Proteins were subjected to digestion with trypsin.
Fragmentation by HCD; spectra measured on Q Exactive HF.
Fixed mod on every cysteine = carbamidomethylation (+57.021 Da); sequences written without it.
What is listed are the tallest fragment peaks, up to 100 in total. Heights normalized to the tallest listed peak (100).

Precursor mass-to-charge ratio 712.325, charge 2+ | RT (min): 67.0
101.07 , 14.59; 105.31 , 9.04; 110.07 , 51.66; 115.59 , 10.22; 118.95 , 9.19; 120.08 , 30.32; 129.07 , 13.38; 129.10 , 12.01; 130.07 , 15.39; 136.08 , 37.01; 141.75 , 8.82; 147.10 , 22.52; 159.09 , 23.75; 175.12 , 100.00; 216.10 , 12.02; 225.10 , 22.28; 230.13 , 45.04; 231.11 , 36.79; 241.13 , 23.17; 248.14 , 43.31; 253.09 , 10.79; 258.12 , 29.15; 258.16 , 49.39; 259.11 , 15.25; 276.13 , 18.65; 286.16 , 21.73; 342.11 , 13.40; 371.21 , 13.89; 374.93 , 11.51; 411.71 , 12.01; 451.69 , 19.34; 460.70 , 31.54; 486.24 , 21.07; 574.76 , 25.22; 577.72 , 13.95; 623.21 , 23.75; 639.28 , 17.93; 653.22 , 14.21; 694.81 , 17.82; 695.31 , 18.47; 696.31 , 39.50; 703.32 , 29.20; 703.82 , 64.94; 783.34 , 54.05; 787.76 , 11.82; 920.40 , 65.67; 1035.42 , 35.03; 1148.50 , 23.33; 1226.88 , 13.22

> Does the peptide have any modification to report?
The answer is no.

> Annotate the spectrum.
175.12 -> y1, 639.28 -> y4, 696.31 -> y5, 783.34 -> y6, 920.40 -> y7, 460.70 -> y7++, 1035.42 -> y8, 1148.50 -> y9, 574.76 -> y9++, 276.13 -> b2, 451.69 -> y7-H2O++, 258.12 -> b2-H2O, 259.11 -> b2-NH3, 371.21 -> b3-H2O, 486.24 -> b4-H2O, 101.07 -> a1, 248.14 -> a2, 703.32 -> prec-H2O++, 703.82 -> prec-NH3++, 225.10 -> internal HS, 253.09 -> internal DH, 110.07 -> Imm-H, 120.08 -> Imm-F, 136.08 -> Imm-Y, 159.09 -> Imm-W

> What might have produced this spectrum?
QFLDHSGWYDR
Estimated confidence: almost certain